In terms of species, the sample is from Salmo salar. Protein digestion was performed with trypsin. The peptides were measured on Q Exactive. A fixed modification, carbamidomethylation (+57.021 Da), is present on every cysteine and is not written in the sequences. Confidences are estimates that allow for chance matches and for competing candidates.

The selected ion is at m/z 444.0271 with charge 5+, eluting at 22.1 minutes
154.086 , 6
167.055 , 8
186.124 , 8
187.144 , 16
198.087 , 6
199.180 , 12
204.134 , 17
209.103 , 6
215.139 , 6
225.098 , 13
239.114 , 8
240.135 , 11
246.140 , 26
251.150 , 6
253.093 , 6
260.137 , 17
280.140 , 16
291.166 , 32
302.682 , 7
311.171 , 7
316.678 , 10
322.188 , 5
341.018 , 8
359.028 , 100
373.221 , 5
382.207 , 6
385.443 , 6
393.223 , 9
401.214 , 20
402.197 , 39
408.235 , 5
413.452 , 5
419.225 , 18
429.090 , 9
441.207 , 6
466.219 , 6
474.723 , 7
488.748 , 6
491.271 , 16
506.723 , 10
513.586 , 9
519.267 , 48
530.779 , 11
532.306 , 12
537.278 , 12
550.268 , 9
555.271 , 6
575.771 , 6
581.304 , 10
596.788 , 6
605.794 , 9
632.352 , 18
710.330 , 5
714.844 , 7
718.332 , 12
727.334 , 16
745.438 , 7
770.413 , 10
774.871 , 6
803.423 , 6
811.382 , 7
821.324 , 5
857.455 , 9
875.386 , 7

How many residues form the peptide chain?
21 residues long.

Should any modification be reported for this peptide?
None to report.

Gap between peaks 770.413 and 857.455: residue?
Subtraction gives 87.042, which matches the residue mass of serine (S) (87.032).

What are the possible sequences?
EKAAHLLGGETDHSHTLQSGK
Match confidence: confident

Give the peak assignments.
186.124 [y2-H2O] | 187.144 [TL-CO internal] | 204.134 [y2] | 209.103 [AH internal] | 215.139 [TL internal] | 225.098 [HS internal] | 239.114 [HT internal] | 240.135 [b2-H2O] | 251.150 [HL internal] | 253.093 [DH internal] | 260.137 [b5-H2O 2+] | 280.140 [AAH internal] | 291.166 [y3] | 311.171 [b3-H2O] | 316.678 [b6-H2O 2+] | 322.188 [AHL internal] | 373.221 [b7-H2O 2+] | 382.207 [b4-H2O] | 393.223 [AAHL internal] | 401.214 [y4-H2O] | 402.197 [y4-NH3] | 408.235 [KAAH internal] | 419.225 [y4] | 466.219 [y13 3+] | 488.748 [y9-H2O 2+] | 519.267 [b5-H2O] | 532.306 [y5] | 537.278 [b5] | 555.271 [y10 2+] | 596.788 [y11-H2O 2+] | 605.794 [y11 2+] | 632.352 [b6-H2O] | 714.844 [b14-H2O 2+] | 718.332 [y14-H2O 2+] | 727.334 [y14 2+] | 745.438 [b7-H2O] | 770.413 [y7] | 774.871 [y15-H2O 2+] | 857.455 [y8]